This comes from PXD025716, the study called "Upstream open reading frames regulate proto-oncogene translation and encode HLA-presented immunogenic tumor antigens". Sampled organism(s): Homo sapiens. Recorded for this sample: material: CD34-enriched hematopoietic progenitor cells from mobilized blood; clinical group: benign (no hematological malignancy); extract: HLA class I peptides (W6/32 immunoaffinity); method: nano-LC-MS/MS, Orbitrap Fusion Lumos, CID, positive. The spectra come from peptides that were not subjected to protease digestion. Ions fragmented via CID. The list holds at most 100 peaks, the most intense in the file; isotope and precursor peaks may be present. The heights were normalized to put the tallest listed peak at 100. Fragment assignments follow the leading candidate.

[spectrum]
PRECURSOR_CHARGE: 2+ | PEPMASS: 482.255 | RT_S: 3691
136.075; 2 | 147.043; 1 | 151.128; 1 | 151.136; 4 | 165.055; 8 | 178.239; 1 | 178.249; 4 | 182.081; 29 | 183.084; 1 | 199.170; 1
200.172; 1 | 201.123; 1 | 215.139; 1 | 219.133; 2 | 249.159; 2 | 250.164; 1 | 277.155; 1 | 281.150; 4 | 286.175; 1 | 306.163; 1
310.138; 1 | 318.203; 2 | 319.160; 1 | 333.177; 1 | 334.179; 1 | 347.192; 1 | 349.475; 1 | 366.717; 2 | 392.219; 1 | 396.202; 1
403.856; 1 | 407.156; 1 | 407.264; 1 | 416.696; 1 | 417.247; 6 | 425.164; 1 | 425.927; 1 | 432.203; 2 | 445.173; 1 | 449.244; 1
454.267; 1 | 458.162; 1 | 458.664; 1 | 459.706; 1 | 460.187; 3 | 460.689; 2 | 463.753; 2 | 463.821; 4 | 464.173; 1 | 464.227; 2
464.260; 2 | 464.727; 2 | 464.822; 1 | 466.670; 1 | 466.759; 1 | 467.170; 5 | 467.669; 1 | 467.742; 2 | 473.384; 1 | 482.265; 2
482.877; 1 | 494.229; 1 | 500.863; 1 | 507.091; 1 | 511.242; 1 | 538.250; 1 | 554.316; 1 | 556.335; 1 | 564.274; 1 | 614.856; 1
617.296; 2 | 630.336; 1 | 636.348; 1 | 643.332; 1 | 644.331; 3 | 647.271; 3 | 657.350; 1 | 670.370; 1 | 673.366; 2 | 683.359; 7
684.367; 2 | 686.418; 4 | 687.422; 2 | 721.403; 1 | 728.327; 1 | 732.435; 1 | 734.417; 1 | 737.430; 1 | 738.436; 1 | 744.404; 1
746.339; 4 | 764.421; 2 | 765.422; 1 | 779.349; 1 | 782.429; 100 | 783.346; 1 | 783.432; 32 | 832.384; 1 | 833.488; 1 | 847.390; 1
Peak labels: b7 (782.429); b7 M+1 (783.432); y1 (182.081); b6 (683.359); y2 (281.150); b7-H2O (764.421); b6 M+1 (684.367); imm Y (136.075); y1 M+1 (183.084); y4 (511.242); b5 (554.316); b7-H2O M+1 (765.422)
First choice: LPLETEVY (very likely)
Modifications: none | Formula: C45H70N8O15 | Intensity explained: 57% | Bond coverage: 4 of 7 | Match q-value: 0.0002 | Species: Homo sapiens | Neutral mass: 962.495 Da | Residues the ladder does not order: L1-E4